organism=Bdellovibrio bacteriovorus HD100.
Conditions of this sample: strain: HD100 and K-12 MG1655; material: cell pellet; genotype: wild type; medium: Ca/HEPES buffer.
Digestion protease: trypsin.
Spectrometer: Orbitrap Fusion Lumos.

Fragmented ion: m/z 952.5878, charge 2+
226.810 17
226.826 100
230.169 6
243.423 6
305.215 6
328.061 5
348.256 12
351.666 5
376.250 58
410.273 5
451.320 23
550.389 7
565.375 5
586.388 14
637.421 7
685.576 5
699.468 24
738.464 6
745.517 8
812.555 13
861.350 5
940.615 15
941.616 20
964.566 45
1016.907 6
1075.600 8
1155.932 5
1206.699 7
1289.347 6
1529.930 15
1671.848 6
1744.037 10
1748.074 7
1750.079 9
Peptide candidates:
  [TMTpro]-APLLLQPETSVK[TMTpro] (99%)
Mass error: -1.5 ppm | Intensity explained: 48% | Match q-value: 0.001 | From protein: Soluble lytic murein transglycosylase (Bd2711, Q6MJQ8) | Residues: 675-686 | Measured neutral mass: 1903.161 Da | Order not fixed by the main ion series: P2-L3, P7-E8
Annotated peaks:
376.25,b1
964.57,y6
699.47,b4
451.32,y1
940.62,b6
586.39,b3
812.56,b5
348.26,a1
1075.60,y7-17
637.42,y3
550.39,y2
305.22,intact tag
738.46,y4